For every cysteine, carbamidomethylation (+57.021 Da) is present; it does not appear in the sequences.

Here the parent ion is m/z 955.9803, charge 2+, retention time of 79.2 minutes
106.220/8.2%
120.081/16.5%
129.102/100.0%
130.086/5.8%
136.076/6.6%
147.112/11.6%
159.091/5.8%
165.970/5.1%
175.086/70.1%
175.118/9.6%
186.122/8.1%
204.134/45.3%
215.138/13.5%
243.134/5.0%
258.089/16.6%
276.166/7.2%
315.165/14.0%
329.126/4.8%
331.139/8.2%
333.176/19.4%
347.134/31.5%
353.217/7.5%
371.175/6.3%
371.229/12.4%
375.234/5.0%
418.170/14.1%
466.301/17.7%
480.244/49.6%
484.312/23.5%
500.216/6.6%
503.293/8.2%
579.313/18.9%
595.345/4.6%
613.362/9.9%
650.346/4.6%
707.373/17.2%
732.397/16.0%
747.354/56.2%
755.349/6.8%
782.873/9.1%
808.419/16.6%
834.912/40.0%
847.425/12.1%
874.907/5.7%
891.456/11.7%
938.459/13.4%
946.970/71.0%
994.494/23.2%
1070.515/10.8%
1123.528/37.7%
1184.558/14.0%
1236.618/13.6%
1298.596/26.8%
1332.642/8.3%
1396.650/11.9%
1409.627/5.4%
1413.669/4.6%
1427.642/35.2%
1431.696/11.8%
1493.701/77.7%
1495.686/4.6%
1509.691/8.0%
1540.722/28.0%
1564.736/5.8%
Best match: ELKLENNDFTGAVFEGK
Confidence in the match: 0.99
Other candidates: none close
Mods: none; Precursor error: +2.0 ppm; Share of listed intensity explained: 58%; Bonds covered: 15 of 16; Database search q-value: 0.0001; Precursor neutral mass: 1909.946 Da
Annotation:
- y1+, 147.11
- y2+, 204.13
- y3+, 333.18
- y4+, 480.24
- y5+, 579.31
- y6+, 650.35
- y7+, 707.37
- y8+, 808.42
- y10+, 1070.52
- y11+, 1184.56
- y12+, 1298.60
- y13+, 1427.64
- y14+, 1540.72
- y15++, 834.91
- y16++, 891.46
- b2+, 243.13
- b3+, 371.23
- b4+, 484.31
- b5+, 613.36
- b12+, 1332.64
- b13+, 1431.70
- y1-H2O+, 129.10
- y1-NH3+, 130.09
- y2-H2O+, 186.12
- y3-H2O+, 315.17
- y13-H2O+, 1409.63
- b3-H2O+, 353.22
- b4-H2O+, 466.30
- b5-H2O+, 595.35
- b8-H2O+, 938.46
- a2+, 215.14
- p-H2O++, 946.97
- F immonium, 120.08

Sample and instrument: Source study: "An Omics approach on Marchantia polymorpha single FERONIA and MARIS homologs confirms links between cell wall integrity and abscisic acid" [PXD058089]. The sample originates from Marchantia polymorpha. The sample: run type: fraction series; material: thallus with rhizoids; pooled conditions: Tak-1, Tak-2, Mpfer-1, Mpmri-1; extract: strong cation exchange fractionation; fraction: SCX fraction 6. Cleavage enzyme: trypsin. Instrument: Q Exactive Plus, HCD.